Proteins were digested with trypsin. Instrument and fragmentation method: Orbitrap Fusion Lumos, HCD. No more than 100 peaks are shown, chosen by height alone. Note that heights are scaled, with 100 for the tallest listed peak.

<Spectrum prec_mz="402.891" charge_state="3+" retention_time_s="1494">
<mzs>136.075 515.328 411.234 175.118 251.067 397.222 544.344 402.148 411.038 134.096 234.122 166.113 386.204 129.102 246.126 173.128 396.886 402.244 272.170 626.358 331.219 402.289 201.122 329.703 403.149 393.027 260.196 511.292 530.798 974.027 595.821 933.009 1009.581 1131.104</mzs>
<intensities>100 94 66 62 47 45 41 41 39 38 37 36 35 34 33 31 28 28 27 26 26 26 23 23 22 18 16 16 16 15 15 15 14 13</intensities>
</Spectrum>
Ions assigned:
y1: 175.118
y2: 331.219
y2^2: 166.113
y5^2: 329.703
y6^2: 411.234
y8^2: 511.292
b4: 386.204
y9-18^2: 530.798
precursor-18^3: 396.886
int(SL-28): 173.128
int(SL): 201.122
imm. Y: 136.075
Candidate sequences:
1) QGSLYVLDRR: almost certain
Modifications: none; Elemental formula: C52H87N17O16; Calculated monoisotopic mass: 1205.6517 Da; Intensity explained: 40%; Bonds covered: 5 of 9; Residues whose order the peaks leave open: Q1-G2, S3-L4, V6-D8